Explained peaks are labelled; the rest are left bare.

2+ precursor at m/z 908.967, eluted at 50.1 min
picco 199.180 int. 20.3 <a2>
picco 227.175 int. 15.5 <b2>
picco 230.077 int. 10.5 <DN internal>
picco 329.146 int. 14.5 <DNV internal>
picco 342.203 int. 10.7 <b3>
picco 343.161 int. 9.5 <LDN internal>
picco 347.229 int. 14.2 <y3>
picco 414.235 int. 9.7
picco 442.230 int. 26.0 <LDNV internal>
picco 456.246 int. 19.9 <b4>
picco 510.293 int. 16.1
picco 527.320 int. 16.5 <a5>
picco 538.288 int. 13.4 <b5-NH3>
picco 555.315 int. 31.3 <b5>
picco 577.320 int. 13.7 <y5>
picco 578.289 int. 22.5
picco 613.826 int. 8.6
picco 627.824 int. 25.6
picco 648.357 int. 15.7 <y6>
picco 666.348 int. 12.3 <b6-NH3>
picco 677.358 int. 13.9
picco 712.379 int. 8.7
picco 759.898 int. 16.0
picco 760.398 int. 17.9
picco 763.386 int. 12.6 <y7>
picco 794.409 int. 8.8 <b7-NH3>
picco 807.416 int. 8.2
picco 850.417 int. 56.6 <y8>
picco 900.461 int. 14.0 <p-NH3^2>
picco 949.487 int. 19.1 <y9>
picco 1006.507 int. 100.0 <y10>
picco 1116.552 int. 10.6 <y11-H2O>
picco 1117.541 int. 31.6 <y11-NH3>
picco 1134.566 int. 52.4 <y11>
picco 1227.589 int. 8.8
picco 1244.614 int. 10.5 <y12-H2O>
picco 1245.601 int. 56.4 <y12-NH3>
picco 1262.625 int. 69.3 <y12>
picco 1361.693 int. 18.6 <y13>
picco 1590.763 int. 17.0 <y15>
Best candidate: ILDNVQQGVSDATESIK, probability 0.99
PTMs: none | Molecular formula: C76H129N21O30 | Share of listed intensity explained: 82% | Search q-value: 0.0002 | Protein match: Uncharacterized protein (LOC112295848, A0A2K1IWY2) | Residues: 177-193 | Taxon: Physcomitrium patens | Observed mass: 1815.919 Da | Residues whose order the peaks leave open: T13-E14, S15-K17

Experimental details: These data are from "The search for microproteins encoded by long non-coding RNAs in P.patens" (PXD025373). Biological source: Physcomitrium patens. Sample details: material: gametophore; extract: endogenous peptides. Enzyme field: none; sample not digested. Spectra were acquired by HCD fragmentation; the instrument was Q Exactive HF.